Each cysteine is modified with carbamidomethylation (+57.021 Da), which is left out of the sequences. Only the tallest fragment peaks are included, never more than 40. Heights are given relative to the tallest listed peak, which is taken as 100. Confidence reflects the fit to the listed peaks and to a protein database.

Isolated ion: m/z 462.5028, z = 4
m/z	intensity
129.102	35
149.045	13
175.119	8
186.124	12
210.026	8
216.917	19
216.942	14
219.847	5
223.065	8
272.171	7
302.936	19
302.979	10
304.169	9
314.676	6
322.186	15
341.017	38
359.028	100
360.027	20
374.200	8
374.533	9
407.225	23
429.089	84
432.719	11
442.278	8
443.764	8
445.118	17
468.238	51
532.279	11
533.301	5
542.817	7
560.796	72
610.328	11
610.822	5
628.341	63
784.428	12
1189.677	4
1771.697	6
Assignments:
y1: 175.119
y2: 322.186
y4++: 304.169
y7++: 432.719
y8++: 468.238
y9++: 532.279
y10++: 560.796
y10+++: 374.200
y11++: 610.328
y11+++: 407.225
b3++: 186.124
b4: 442.278
b6: 628.341
b6++: 314.676
b8: 784.428
y10+++ iso1: 374.533
First choice: TRLAADVGKAGAEREFR (99%)
Chemical formula: C78H131N27O25; Monoisotopic mass: 1845.9809 Da; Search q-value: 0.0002; Protein: ADP/ATP translocase 2 (SLC25A5, P05141); Residues: 139-155; Order taken from the database: T1-L3, A5-D6, G11-E13, R14-E15

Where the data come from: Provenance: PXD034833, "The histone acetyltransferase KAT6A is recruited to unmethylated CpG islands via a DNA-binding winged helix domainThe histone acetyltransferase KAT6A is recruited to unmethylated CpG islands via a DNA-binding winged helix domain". The sample analysed here came from Homo sapiens. The sample: strain: HEK293; material: cells; extract: FLAG immunoprecipitation. Cleaved with trypsin. Spectra were recorded on Q Exactive HF using HCD fragmentation.